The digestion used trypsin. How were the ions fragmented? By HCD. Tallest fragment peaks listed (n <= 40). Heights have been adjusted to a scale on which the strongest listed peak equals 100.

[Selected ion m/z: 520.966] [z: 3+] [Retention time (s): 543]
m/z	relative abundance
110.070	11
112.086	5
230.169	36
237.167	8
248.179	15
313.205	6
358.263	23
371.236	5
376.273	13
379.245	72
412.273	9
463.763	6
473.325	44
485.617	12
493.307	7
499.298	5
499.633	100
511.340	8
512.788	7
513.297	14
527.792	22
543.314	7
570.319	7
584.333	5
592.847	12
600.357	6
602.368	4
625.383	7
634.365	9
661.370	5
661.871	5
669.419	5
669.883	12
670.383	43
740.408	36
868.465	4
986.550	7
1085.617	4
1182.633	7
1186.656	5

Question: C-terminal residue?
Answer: Lysine, written K.

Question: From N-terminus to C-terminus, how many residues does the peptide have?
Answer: Its length is 10 residues.

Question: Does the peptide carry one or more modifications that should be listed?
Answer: Yes. Modification list: a TMT 6/10/11-plex tag on the N-terminus, oxidation on M1 and a TMT 6/10/11-plex tag on K10.

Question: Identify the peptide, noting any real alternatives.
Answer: [TMT6plex]-M[Oxidation]VVNDAGRPK[TMT6plex], probability 0.99

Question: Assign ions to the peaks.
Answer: 376.273 y1 | 473.325 y2 | 237.167 y2 2+ | 379.245 y5 2+ | 986.550 y7 | 1085.617 y8 | 543.314 y8 2+ | 592.847 y9 2+ | 358.263 y1-H2O | 669.419 y4-NH3 | 584.333 y9-NH3 2+ | 412.273 b2-CH4SO | 511.340 b3-CH4SO | 625.383 b4-CH4SO | 740.408 b5-CH4SO | 868.465 b7-CH4SO | 499.633 p-CH4SO 3+ | 112.086 immonium R-NH3 | 230.169 intact tag

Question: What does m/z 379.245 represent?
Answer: m/z 379.245 represents y5 2+, namely the last 5 residues (AGRPK), charge 2+.

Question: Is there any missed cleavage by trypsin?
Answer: None were missed.